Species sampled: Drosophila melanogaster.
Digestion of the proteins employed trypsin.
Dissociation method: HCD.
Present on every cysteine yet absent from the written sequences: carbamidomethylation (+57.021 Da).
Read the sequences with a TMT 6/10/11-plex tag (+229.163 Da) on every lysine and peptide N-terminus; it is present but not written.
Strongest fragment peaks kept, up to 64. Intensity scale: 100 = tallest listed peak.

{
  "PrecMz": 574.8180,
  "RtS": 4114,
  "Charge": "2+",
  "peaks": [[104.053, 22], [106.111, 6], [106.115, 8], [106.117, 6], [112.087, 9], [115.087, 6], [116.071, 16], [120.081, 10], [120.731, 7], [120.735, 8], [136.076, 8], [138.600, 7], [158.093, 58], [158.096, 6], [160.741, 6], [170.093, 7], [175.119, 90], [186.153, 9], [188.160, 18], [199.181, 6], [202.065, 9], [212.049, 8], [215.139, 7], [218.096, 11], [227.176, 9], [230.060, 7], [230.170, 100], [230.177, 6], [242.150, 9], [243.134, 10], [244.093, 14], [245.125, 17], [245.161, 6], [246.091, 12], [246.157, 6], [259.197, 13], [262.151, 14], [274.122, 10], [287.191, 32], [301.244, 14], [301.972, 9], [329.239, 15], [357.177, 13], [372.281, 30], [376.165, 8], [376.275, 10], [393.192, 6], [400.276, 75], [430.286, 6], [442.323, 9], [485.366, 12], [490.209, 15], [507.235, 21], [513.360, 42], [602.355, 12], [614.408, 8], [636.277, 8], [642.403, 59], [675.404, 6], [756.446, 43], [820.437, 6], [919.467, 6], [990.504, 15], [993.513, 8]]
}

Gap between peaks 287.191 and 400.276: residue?
Subtraction gives 113.085, which matches the residue mass of leucine or isoleucine (L/I) (113.084).

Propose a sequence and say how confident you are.
GLIENMSR
Assignment confidence: 0.99
Not ruled out: none

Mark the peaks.
cleaved tag 230.170; y1 175.119; b2 400.276; b4 642.403; y1-17 158.093; b5 756.446; b3 513.360; b1 287.191; a2 372.281; immonium M 104.053; y4 507.235; y2-17 245.125; y4-17 490.209; internal EN 244.093; y2 262.151; internal IEN 357.177; a1 259.197; a3 485.366; internal NM 246.091; internal NM-28 218.096; internal IE 243.134; internal LI 227.176; immonium R-17 112.087; y5 636.277; a4 614.408; y3-17 376.165; internal IE-28 215.139; y3 393.192; internal LI-28 199.181

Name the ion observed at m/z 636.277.
Ion y5 is the peak at m/z 636.277: the last 5 residues (ENMSR), charge 1+.

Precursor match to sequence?
Calc. m/z 574.8184, error -0.7 ppm.

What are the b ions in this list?
b1, b2, b3, b4 and b5.